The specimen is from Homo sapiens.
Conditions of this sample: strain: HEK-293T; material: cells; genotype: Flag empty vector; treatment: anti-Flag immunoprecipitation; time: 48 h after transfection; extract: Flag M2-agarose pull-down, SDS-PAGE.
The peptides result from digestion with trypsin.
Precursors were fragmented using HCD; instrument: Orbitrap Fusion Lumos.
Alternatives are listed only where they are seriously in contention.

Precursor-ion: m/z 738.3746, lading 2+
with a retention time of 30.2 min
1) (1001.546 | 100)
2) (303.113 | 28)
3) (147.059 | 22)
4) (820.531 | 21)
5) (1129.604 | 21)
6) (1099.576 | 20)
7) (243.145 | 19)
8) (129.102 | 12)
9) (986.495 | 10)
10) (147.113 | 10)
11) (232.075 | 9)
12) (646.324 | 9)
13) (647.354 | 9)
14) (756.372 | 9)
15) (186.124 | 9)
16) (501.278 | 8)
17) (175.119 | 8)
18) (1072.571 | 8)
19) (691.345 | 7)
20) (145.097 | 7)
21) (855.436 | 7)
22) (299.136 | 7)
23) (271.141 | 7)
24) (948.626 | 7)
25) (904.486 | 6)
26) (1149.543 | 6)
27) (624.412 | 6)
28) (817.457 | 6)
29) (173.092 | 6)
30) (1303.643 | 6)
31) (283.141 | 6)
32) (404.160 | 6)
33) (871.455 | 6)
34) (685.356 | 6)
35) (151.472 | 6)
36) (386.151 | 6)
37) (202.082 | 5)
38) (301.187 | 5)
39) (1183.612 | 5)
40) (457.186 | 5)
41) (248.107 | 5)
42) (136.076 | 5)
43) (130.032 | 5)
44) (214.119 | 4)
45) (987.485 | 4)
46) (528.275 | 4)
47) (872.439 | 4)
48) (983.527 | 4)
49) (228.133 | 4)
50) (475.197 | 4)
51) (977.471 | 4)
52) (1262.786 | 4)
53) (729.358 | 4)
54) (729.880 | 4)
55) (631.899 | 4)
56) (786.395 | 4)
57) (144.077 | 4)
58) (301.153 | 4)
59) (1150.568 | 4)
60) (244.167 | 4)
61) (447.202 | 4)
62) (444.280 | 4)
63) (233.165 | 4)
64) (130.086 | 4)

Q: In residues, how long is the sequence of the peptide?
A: Number of residues: 14.

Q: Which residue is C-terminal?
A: K, that is, lysine.

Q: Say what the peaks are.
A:
147.11: y1+
647.35: y5+
817.46: y7+
904.49: y8+
1001.55: y9+
501.28: y9++
1072.57: y10+
1129.60: y11+
1303.64: y12+
173.09: b2+
404.16: b4+
475.20: b5+
129.10: y1-H2O+
130.09: y1-NH3+
983.53: y9-H2O+
528.28: y10-NH3++
386.15: b4-H2O+
457.19: b5-H2O+
145.10: a2+
447.20: a5+
729.36: precursor-H2O++
303.11: AC(pam)G internal

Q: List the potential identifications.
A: TAC(pam)GAPSGIC(cam)LQVK
P(correct): 0.90

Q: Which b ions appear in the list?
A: b2, b4 and b5.

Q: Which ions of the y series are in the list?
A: y1, y5, y7, y8, y9, y10, y11 and y12.